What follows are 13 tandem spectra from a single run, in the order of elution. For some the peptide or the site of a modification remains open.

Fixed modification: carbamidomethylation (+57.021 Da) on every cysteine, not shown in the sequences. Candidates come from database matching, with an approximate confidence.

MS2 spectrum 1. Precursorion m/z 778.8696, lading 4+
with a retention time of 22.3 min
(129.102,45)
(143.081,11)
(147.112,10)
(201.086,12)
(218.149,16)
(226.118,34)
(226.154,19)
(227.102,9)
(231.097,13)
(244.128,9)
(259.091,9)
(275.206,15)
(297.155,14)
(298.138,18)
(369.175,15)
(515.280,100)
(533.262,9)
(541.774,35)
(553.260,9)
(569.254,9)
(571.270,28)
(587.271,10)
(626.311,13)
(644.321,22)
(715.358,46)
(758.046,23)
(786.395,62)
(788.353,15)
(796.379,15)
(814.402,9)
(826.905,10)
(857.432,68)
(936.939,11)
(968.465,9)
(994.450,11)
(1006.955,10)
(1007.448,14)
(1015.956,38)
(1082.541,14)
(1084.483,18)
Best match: [+43.0058]-DKKAEGAATEEEGTPKESEPQAAAEPAEAK
P(correct): 0.90
Not ruled out: none in contention
PTMs: carbamylation on the N-terminus; Error: +0.4 ppm; Source protein: Brain acid soluble protein 1 (BASP1, P80723); Residues: 23-52; Protein's organism: Homo sapiens; Neutral mass: 3111.449 Da
Peak annotations: 129.102 y1-H2O | 143.081 int AA | 147.112 y1 | 201.086 int AE | 218.149 y2 | 226.118 int PQ | 226.154 int PK | 227.102 int EP | 231.097 int TE | 244.128 int AAT | 259.091 int EE | 297.155 int PQA | 298.138 int AEP | 369.175 int AAEP | 515.280 y5 | 533.262 y11-NH3++ | 541.774 y11++ | 571.270 int PKESE | 587.271 b11++ | 626.311 y6-H2O | 644.321 y6 | 715.358 y7 | 786.395 y8 | 814.402 b8 | 826.905 y16++ | 857.432 y9 | 968.465 y10-NH3 | 1006.955 b19-H2O++ | 1007.448 b19-NH3++ | 1015.956 b19++ | 1082.541 y11

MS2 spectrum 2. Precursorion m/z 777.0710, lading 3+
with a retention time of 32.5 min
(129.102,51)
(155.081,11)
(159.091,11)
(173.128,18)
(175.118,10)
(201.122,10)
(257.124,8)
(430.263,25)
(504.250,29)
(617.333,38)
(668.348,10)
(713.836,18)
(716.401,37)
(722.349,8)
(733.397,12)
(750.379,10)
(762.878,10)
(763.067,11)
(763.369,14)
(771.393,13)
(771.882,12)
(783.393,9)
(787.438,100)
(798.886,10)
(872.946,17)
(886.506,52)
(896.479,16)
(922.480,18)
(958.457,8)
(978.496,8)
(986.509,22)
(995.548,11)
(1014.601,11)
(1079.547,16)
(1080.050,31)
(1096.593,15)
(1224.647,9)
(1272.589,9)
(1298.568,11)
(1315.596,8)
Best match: [+43.0058]-KWQVSREDQDKVAVLSQNR
P(correct): 0.99
Not ruled out: none in contention
PTMs: carbamylation on the N-terminus; Error: -1.0 ppm; Source protein: Acetyl-CoA acetyltransferase, cytosolic (ACAT2, Q9BWD1); Residues: 170-188; Protein's organism: Homo sapiens; Neutral mass: 2328.191 Da
Peak annotations: 159.091 immonium W | 173.128 int LS-CO | 175.118 y1 | 201.122 int LS | 504.250 y4 | 617.333 y5 | 713.836 b11-NH3++ | 716.401 y6 | 722.349 b11++ | 762.878 b12-H2O++ | 763.369 b12-NH3++ | 771.393 prec-NH3+++ | 771.882 b12++ | 787.438 y7 | 798.886 b13-NH3++ | 872.946 y15++ | 886.506 y8 | 922.480 y16++ | 986.509 y17++ | 1014.601 y9 | 1079.547 y18++ | 1080.050 y18++ isotope | 1298.568 b10-NH3 | 1315.596 b10

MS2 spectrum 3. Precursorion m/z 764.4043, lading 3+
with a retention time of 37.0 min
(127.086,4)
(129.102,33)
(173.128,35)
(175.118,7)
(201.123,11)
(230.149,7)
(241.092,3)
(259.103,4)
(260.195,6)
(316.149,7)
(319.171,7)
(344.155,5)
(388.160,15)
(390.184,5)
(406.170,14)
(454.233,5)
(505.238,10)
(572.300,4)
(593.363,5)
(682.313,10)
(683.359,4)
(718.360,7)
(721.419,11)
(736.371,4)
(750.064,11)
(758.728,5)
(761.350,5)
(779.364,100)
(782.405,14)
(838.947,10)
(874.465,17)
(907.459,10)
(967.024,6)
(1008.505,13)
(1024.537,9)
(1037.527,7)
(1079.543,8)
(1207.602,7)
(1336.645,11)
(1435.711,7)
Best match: [+43.0058]-SLDGKAIKVEQATKPSFESGR
P(correct): 0.99
Not ruled out: none in contention
PTMs: carbamylation on the N-terminus; Error: -0.3 ppm; Source protein: RNA-binding motif protein, X chromosome (RBMX, P38159); Residues: 73-93; Protein's organism: Homo sapiens; Neutral mass: 2290.191 Da
Peak annotations: 175.118 y1 | 230.149 int TK | 319.171 y3 | 390.184 y7++ | 454.233 y8++ | 682.313 y6 | 683.359 y19+++ | 718.360 y13++ | 758.728 prec-NH3+++ | 761.350 y7-H2O | 779.364 y7 | 782.405 y14++ | 838.947 y15++ | 874.465 y16++ | 907.459 y8 | 967.024 y18++ | 1008.505 y9 | 1024.537 y19++ | 1079.543 y10 | 1207.602 y11 | 1336.645 y12 | 1435.711 y13

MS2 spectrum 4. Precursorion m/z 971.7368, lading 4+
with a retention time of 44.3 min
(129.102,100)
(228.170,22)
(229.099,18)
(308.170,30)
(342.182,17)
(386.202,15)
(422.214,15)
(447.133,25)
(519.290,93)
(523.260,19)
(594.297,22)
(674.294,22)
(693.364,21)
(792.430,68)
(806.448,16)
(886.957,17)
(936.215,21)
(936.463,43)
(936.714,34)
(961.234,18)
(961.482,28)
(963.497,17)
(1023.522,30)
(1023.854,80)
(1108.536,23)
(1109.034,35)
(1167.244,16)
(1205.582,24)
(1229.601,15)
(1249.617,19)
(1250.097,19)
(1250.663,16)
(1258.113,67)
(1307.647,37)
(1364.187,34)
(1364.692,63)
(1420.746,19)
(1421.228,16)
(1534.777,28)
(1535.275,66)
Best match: [+43.0058]-VKDTDDVPMILVGNKCDLEDERVVGKEQGQNLAR
P(correct): 0.90
Not ruled out: none in contention
PTMs: carbamylation on the N-terminus; Error: -0.6 ppm; Neutral mass: 3882.918 Da
Peak annotations: 342.182 int PMI | 386.202 b3 | 447.133 int DTDD | 792.430 y14++ | 936.215 y33++++ | 936.463 y33++++ isotope | 936.714 y33++++ 2nd isotope | 1023.522 y27+++ | 1023.854 y27+++ isotope | 1108.536 y19++ | 1109.034 y19++ isotope | 1229.601 y21++ | 1258.113 y22++ | 1307.647 y23++ | 1364.187 y24++ | 1364.692 y24++ isotope | 1534.777 y27++ | 1535.275 y27++ isotope

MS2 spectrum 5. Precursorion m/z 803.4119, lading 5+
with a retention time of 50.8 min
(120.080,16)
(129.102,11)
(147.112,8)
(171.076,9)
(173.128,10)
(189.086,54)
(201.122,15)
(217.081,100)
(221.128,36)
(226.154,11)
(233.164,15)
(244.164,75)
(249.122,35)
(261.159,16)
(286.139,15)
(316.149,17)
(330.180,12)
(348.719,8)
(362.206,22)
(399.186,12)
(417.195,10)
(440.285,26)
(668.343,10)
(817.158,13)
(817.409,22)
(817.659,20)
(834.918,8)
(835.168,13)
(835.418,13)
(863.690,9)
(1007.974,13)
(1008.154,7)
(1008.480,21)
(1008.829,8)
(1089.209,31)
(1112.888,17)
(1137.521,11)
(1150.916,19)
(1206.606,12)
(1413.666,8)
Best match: SEVTFLAPVTRPDKVVCVGMNYVDHCKEQNVPVPK
P(correct): 0.90
Not ruled out: none in contention
PTMs: only the fixed ones; Error: +5.5 ppm; Source protein: Oxaloacetate tautomerase FAHD2A, mitochondrial (FAHD2A, Q96GK7); Residues: 94-128; Protein's organism: Homo sapiens; Neutral mass: 4012.023 Da
Peak annotations: 120.080 immonium F | 129.102 y1-H2O | 147.112 y1 | 173.128 int VT-CO | 189.086 a2 | 201.122 int VT | 217.081 b2 | 221.128 int TF-CO | 226.154 y2-H2O | 233.164 int FL-CO | 244.164 y2 | 249.122 int TF | 261.159 int FL | 316.149 b3 | 362.206 int TFL | 399.186 b4-H2O | 417.195 b4 | 440.285 y4 | 668.343 y11++ | 1007.974 y17++ | 1008.480 y17++ isotope | 1089.209 y28+++ | 1112.888 y29+++ | 1137.521 y19++

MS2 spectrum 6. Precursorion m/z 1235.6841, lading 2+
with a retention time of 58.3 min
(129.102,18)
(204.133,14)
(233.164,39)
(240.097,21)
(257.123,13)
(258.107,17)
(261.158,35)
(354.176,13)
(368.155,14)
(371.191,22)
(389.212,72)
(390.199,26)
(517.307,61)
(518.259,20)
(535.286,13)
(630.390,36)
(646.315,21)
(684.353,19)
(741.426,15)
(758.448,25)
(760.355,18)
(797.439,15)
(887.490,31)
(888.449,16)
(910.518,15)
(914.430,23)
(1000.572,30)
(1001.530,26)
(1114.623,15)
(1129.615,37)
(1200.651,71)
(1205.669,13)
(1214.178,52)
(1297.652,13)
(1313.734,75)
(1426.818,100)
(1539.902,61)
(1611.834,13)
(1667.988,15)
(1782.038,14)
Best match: FLEQQNK[+43.0058]ILLAELEQLKGQGK
P(correct): 0.99
Not ruled out: none in contention
PTMs: carbamylation on K7; Error: -2.2 ppm; Source protein: Vimentin (VIM, P08670); Residues: 123-143; Protein's organism: Homo sapiens; Neutral mass: 2469.354 Da
Peak annotations: 129.102 y1-H2O | 204.133 y2 | 233.164 a2 | 240.097 int EQ-H2O | 257.123 int QQ | 258.107 int EQ | 261.158 b2 | 371.191 int LEQ | 389.212 y4 | 390.199 b3 | 517.307 y5 | 518.259 b4 | 630.390 y6 | 646.315 b5 | 741.426 y7-NH3 | 758.448 y7 | 760.355 b6 | 887.490 y8 | 914.430 b7-NH3 | 1000.572 y9 | 1129.615 y10 | 1200.651 y11 | 1313.734 y12 | 1426.818 y13 | 1539.902 y14

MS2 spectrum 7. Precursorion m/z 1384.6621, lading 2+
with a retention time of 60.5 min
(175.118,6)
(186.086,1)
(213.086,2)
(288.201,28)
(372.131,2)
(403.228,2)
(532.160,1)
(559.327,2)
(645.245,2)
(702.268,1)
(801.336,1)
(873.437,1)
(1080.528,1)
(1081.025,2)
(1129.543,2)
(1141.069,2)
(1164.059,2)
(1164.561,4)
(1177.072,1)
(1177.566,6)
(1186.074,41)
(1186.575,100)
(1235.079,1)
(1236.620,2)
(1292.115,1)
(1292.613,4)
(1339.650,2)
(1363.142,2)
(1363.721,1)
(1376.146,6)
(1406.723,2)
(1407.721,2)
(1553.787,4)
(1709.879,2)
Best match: ANPDPNCCLGVFGLSLYTTERDLR
P(correct): 0.90
Not ruled out: none in contention
PTMs: only the fixed ones; Error: +1.4 ppm; Source protein: Transformer-2 protein homolog beta (TRA2B, P62995); Residues: 112-135; Protein's organism: Homo sapiens; Neutral mass: 2767.310 Da
Peak annotations: 175.118 y1 | 186.086 b2 | 213.086 int PD | 288.201 y2 | 372.131 int PNC | 403.228 y3 | 532.160 int PNCC | 559.327 y4 | 645.245 int PNCCL | 702.268 int PNCCLG | 873.437 y7-NH3 | 1080.528 y18++ | 1081.025 y18++ isotope | 1177.072 y20-H2O++ | 1177.566 y20-NH3++ | 1186.074 y20++ | 1186.575 y20++ isotope | 1235.079 y21-NH3++ | 1236.620 y10-NH3 | 1292.115 y22++ | 1376.146 prec-NH3++ | 1406.723 y12-NH3 | 1407.721 y12-NH3 isotope | 1553.787 y13-NH3 | 1709.879 y15-NH3

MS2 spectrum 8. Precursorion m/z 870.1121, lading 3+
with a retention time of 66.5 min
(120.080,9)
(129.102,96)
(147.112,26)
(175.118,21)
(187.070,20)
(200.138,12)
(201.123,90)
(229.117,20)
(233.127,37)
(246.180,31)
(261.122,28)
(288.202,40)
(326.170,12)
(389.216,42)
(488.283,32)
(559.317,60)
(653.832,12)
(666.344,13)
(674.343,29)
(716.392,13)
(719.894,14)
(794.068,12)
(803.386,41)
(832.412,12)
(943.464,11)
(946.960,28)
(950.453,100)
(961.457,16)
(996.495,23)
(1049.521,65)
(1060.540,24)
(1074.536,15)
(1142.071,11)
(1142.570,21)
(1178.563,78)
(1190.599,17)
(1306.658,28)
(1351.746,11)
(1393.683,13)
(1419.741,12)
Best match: N[+0.9840]LPYKVTQDELKEVFEDAAEIR
P(correct): 0.99
Not ruled out: none in contention
PTMs: deamidation on N1; Error: +2.9 ppm; Source protein: Nucleolin (NCL, P19338); Residues: 399-420; Protein's organism: Homo sapiens; Neutral mass: 2607.314 Da
Peak annotations: 120.080 immonium F | 175.118 y1 | 187.070 int DA | 201.123 a2 | 229.117 b2 | 233.127 int PY-CO | 261.122 int PY | 288.202 y2 | 326.170 b3 | 389.216 int PYK | 488.283 y4 | 559.317 y5 | 653.832 y11++ | 674.343 y6 | 716.392 b6 | 794.068 y20+++ | 803.386 y7 | 832.412 y14++ | 946.960 y16++ | 950.453 y8 | 996.495 y17++ | 1049.521 y9 | 1142.071 y19++ | 1142.570 y19++ isotope | 1178.563 y10 | 1190.599 y20++ | 1306.658 y11 | 1419.741 y12

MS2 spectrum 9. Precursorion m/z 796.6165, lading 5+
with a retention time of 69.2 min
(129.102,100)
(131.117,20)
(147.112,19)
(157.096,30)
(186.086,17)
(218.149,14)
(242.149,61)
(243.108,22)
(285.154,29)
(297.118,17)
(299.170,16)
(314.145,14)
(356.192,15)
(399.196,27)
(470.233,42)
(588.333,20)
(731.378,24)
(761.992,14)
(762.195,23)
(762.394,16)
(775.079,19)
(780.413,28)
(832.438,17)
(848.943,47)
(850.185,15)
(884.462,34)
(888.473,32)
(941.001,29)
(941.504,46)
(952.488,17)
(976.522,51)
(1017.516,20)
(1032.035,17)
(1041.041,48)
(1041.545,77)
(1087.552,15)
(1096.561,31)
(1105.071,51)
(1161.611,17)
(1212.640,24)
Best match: [+43.0058]-LQNALNEQRVEFATLQEALAHALTEKEGKDQELAK
P(correct): 0.99
Not ruled out: none in contention
PTMs: carbamylation on the N-terminus; Error: +0.4 ppm; Source protein: Nuclear mitotic apparatus protein 1 (NUMA1, Q14980); Residues: 1034-1068; Protein's organism: Homo sapiens; Neutral mass: 3978.046 Da
Peak annotations: 129.102 a1 | 147.112 y1 | 157.096 b1 | 186.086 int NA | 218.149 y2 | 242.149 int LQ | 243.108 int QN | 285.154 b2 | 299.170 int NAL | 314.145 int QNA | 399.196 b3 | 470.233 b4 | 588.333 y5 | 780.413 y14++ | 848.943 y15++ | 884.462 y16++ | 888.473 y8 | 941.001 y17++ | 941.504 y17++ isotope | 976.522 y18++ | 1017.516 y9 | 1032.035 y19-H2O++ | 1041.041 y19++ | 1041.545 y19++ isotope | 1096.561 y20-NH3++ | 1105.071 y20++ | 1161.611 y21++

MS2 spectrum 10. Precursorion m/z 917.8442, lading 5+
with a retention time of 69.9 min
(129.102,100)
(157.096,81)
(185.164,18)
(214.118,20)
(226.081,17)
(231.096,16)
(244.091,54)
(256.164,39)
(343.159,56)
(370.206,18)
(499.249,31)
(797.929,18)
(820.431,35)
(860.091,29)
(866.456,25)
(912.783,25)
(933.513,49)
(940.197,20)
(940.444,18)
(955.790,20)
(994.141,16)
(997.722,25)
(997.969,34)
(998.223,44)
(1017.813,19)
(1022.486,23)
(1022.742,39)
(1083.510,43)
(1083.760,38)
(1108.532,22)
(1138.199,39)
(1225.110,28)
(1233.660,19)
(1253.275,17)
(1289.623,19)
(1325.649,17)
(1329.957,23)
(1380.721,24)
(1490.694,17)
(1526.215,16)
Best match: [+43.0058]-LVNEVTEFAKTCVADESAENCDKSLHTLFGDKLCTVATLR
P(correct): 0.90
Not ruled out: none in contention
PTMs: carbamylation on the N-terminus; Error: -1.9 ppm; Source protein: Albumin (ALB, P02768); Residues: 66-105; Protein's organism: Homo sapiens; Neutral mass: 4584.185 Da
Peak annotations: 129.102 a1 | 157.096 b1 | 214.118 int VN | 226.081 int NE-H2O | 231.096 int TE | 244.091 int NE | 256.164 b2 | 343.159 int VNE | 370.206 b3 | 499.249 b4 | 797.929 y14++ | 820.431 y7 | 860.091 y22+++ | 866.456 y15++ | 912.783 y24+++ | 933.513 y8 | 955.790 y25+++ | 994.141 y26+++ | 1017.813 y27+++ | 1225.110 y21++ | 1233.660 y11 | 1253.275 y33+++ | 1289.623 y22++ | 1329.957 y35+++ | 1380.721 y12 | 1490.694 y26++ | 1526.215 y27++

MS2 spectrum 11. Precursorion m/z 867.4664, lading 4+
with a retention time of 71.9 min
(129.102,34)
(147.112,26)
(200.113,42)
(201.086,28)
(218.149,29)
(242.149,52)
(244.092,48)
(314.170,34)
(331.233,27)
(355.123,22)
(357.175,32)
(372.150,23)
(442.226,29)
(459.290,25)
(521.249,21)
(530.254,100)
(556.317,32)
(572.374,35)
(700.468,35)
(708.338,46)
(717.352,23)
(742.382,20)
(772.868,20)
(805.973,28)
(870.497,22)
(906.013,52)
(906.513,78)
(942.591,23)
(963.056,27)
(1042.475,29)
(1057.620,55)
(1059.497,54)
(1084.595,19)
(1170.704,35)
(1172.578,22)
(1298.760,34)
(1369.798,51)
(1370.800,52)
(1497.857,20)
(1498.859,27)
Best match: [+43.0058]-RKLDGETTDLQDQIAELQAQIDELKLQLAK
P(correct): 0.95
Not ruled out: none in contention
PTMs: carbamylation on the N-terminus; Error: +1.4 ppm; Source protein: Myosin-10 (MYH10, P35580); Residues: 1058-1087; Protein's organism: Homo sapiens; Neutral mass: 3465.836 Da
Peak annotations: 129.102 y1-H2O | 147.112 y1 | 200.113 b1 | 201.086 int AE | 218.149 y2 | 242.149 int LQ | 244.092 int QD | 314.170 int IAE | 331.233 y3 | 357.175 int DLQ | 372.150 int QDQ | 442.226 int QIAE | 459.290 y4 | 521.249 b9-H2O++ | 530.254 b9++ | 556.317 b4 | 572.374 y5 | 700.468 y6 | 708.338 b12++ | 742.382 b6 | 805.973 y14++ | 870.497 y15++ | 906.013 y16++ | 906.513 y16++ isotope | 942.591 y8 | 1042.475 b9-NH3 | 1057.620 y9 | 1059.497 b9 | 1170.704 y10 | 1172.578 b10 | 1298.760 y11 | 1369.798 y12 | 1370.800 y12 isotope | 1497.857 y13 | 1498.859 y13 isotope

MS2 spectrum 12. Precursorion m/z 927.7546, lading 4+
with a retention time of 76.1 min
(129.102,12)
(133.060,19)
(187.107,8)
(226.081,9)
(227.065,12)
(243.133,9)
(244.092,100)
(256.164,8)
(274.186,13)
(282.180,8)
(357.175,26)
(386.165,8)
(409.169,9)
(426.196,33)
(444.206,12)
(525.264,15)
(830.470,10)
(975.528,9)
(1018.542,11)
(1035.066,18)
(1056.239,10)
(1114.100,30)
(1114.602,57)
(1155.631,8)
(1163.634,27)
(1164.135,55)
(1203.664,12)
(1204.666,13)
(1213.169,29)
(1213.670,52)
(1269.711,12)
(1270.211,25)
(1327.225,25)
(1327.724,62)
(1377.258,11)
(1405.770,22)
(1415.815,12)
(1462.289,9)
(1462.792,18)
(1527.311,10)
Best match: DQLSVLENGVDIVVGTPGRLDDLVSTGKLNLSQ[+0.9840]VR
P(correct): 0.50
Not ruled out: DQLSVLENGVDIVVGTPGRLDDLVSTGKLN[+0.9840]LSQVR, probability 0.40
Source protein: ATP-dependent RNA helicase DDX1 (DDX1, Q92499); Residues: 331-365; Protein's organism: Homo sapiens; Neutral mass: 3706.989 Da
Peak annotations (first sequence): 187.107 int SV | 226.081 b2-H2O | 227.065 b2-NH3 | 243.133 int LE | 244.092 b2 | 256.164 int VVG | 274.186 y2 | 357.175 b3 | 386.165 int NGVD | 426.196 b4-H2O | 444.206 b4 | 525.264 b5-H2O | 830.470 y7 | 1035.066 y19++ | 1114.100 y21++ | 1114.602 y21++ isotope | 1155.631 y33+++ | 1163.634 y22++ | 1164.135 y22++ isotope | 1203.664 y11 | 1204.666 y23-NH3++ | 1213.169 y23++ | 1213.670 y23++ isotope | 1269.711 y24++ | 1270.211 y24++ isotope | 1327.225 y25++ | 1327.724 y25++ isotope | 1415.815 y13 | 1462.289 y28++ | 1462.792 y28++ isotope

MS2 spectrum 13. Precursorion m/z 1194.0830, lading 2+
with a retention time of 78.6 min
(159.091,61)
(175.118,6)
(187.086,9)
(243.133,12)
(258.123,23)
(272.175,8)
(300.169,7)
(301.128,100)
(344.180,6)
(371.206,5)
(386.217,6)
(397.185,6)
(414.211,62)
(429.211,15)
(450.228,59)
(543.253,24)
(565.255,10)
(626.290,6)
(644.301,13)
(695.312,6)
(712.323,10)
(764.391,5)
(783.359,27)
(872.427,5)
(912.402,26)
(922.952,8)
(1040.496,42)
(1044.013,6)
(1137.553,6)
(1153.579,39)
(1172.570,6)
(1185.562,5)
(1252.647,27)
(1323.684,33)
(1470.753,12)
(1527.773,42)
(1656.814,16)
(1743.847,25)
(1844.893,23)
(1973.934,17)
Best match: [+43.0058]-AWLETSEGFAVIKEAFDSTSR
P(correct): 0.99
Not ruled out: none in contention
PTMs: carbamylation on the N-terminus; Error: +3.1 ppm; Source protein: 3-hydroxy-3-methylglutaryl-coenzyme A reductase (HMGCR, P04035); Residues: 607-627; Protein's organism: Homo sapiens; Neutral mass: 2386.151 Da
Peak annotations: 159.091 immonium W | 175.118 y1 | 243.133 int LE | 272.175 int WL-CO | 300.169 int WL | 301.128 b2 | 344.180 int LET | 386.217 a3 | 414.211 b3 | 429.211 int WLE | 450.228 y4 | 543.253 b4 | 565.255 y5 | 626.290 b5-H2O | 644.301 b5 | 712.323 y6 | 764.391 y14++ | 783.359 y7 | 872.427 y16++ | 912.402 y8 | 922.952 y17++ | 1040.496 y9 | 1044.013 y19++ | 1153.579 y10 | 1185.562 prec-NH3++ | 1252.647 y11 | 1323.684 y12 | 1470.753 y13 | 1527.773 y14 | 1656.814 y15 | 1743.847 y16 | 1844.893 y17 | 1973.934 y18

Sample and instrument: Source organism: Homo sapiens. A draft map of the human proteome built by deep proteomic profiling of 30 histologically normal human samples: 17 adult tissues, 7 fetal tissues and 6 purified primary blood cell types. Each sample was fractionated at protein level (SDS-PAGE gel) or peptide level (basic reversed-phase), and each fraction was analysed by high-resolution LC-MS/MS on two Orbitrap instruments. Experimental condition: clinical group: histologically normal; time: fetal; material: testis; extract: basic reversed-phase peptide fractionation; method: basic reversed-phase fractionation, LTQ Orbitrap Elite; fraction: 17. Digestion was done with trypsin. The method of fragmentation was HCD.